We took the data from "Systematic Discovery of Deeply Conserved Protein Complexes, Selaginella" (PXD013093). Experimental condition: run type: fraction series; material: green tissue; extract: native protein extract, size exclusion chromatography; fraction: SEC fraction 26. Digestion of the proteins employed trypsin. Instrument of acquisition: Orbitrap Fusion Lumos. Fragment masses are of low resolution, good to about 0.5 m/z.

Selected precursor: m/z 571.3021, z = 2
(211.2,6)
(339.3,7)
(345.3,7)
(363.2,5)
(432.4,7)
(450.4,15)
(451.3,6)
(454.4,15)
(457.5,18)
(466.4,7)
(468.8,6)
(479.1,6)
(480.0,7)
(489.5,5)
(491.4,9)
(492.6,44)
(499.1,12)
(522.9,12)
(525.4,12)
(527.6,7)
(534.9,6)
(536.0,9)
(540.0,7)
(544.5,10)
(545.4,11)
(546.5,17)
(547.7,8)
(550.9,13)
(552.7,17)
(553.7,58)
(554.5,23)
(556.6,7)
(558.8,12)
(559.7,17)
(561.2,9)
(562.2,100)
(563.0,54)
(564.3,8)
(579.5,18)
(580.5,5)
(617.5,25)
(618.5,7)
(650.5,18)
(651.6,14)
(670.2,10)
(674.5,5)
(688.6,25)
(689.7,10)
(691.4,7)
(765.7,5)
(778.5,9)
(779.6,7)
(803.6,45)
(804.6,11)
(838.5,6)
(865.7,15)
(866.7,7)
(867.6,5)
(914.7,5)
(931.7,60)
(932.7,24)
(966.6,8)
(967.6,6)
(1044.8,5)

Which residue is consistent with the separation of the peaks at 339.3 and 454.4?
Spacing 115.1 -> aspartate (D), residue mass 115.0.

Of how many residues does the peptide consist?
Residues: 11.

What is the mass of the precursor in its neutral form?
Applying (m/z − 1.00728) × 2 yields 1140.590 Da.

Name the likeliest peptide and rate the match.
PLQDAANSVAR 0.99

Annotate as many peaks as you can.
y4: 432.4
y5: 546.5
y6: 617.5
y7: 688.6
y8: 803.6
y9: 931.7
y9 2+: 466.4
y10: 1044.8
y10 2+: 522.9
b2: 211.2
b3: 339.3
b4: 454.4
b5: 525.4
b10: 967.6
y9-NH3: 914.7
b6-NH3: 579.5
precursor-H2O 2+: 562.2
y5 iso1: 547.7
b6-NH3 iso1: 580.5
y6 iso1: 618.5
y7 iso1: 689.7
y8 iso1: 804.6
y9 iso1: 932.7

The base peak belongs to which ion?
The ion observed at m/z 562.2 is precursor-H2O 2+. It represents the whole peptide after loss of water.